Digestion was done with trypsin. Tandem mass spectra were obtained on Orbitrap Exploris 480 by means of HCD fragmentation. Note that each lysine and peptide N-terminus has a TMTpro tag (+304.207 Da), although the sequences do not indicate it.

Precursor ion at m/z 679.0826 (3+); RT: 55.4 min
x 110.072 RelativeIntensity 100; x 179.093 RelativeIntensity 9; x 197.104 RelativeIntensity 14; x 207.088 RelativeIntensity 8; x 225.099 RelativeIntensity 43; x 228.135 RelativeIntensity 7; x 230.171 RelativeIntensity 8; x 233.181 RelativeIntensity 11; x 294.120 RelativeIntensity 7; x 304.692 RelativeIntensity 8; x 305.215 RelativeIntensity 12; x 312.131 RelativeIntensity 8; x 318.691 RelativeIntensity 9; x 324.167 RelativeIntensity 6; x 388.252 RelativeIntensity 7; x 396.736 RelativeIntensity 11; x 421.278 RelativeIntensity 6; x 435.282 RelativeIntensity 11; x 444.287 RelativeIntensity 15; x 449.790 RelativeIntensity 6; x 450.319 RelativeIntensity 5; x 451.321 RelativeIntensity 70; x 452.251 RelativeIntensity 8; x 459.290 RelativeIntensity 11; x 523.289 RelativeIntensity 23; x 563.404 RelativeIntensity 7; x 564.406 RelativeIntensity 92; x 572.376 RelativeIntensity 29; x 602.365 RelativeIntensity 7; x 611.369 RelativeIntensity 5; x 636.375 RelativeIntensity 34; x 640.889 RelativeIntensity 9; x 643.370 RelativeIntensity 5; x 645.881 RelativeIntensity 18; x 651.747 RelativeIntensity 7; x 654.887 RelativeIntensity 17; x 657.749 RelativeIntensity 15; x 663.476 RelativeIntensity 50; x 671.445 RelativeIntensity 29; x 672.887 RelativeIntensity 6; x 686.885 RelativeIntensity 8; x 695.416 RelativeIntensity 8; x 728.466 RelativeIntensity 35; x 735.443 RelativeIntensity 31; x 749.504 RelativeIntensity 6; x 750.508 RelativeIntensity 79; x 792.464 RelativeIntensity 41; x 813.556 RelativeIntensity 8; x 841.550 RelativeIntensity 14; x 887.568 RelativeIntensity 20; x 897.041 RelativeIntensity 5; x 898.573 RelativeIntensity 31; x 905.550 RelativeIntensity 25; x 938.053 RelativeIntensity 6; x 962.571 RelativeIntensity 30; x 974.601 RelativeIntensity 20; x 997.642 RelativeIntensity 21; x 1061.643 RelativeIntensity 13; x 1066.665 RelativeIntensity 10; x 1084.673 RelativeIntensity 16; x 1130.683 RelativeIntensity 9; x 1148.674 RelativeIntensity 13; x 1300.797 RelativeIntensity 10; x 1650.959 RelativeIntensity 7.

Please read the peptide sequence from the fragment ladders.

Given a precursor m/z of 679.0826 and a charge of 3+, the neutral mass equals 2034.226 Da.

The y ladder begins at 19.018 (water plus a proton) and is read from the C-terminus:
y1 451.321: +432.303 = K(+304.21)
y2 564.406: +113.085 = L/I
y3 663.476: +99.070 = V
y4 750.508: +87.032 = S
y5 887.568: +137.060 = H
y6 974.601: +87.033 = S
y(n) 1130.683: +156.082 = a gap that fits R, or G + V (order open)
y(n) 1300.797: +170.114 = a gap that fits A + V, or G + L/I (order open)
From the last y ion to the whole peptide (MH+): 734.44 = a stretch that the mass alone does not identify

b ions: N-terminus first, starting mass one proton (1.007):
b1 452.251: +451.244 = M(+15.99) with the terminal +304.21
b2 523.289: +71.038 = A
b3 636.375: +113.086 = L/I
b4 735.443: +99.068 = V
b5 792.464: +57.021 = G
b6 905.550: +113.086 = L/I
b7 962.571: +57.021 = G
b8 1061.643: +99.072 = V
b9 1148.674: +87.031 = S

Peptide match M[+15.9949]ALVGLGVSHSVLK; calc. mass 2034.216 Da. These steps cannot tell L from I.

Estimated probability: 99%
Annotation: 451.321 y(1), 564.406 y(2), 663.476 y(3), 750.508 y(4), 887.568 y(5), 444.287 y(5)²⁺, 974.601 y(6), 1130.683 y(8), 1300.797 y(10), 452.251 b(1), 523.289 b(2), 636.375 b(3), 735.443 b(4), 792.464 b(5), 905.550 b(6), 962.571 b(7), 1061.643 b(8), 1148.674 b(9), 643.370 b(10)²⁺, 686.885 b(11)²⁺, 435.282 y(5)-H2O²⁺, 459.290 b(2)-CH4SO, 572.376 b(3)-CH4SO, 671.445 b(4)-CH4SO, 728.466 b(5)-CH4SO, 841.550 b(6)-CH4SO, 898.573 b(7)-CH4SO, 997.642 b(8)-CH4SO, 1084.673 b(9)-CH4SO, 657.749 precursor-CH4SO³⁺, 197.104 int. SH-CO, 207.088 int. SH-H2O, 225.099 int. SH, 228.135 int. GLG, 294.120 int. SHS-H2O, 312.131 int. SHS, 324.167 int. VSH, 110.072 immonium H, 305.215 intact tag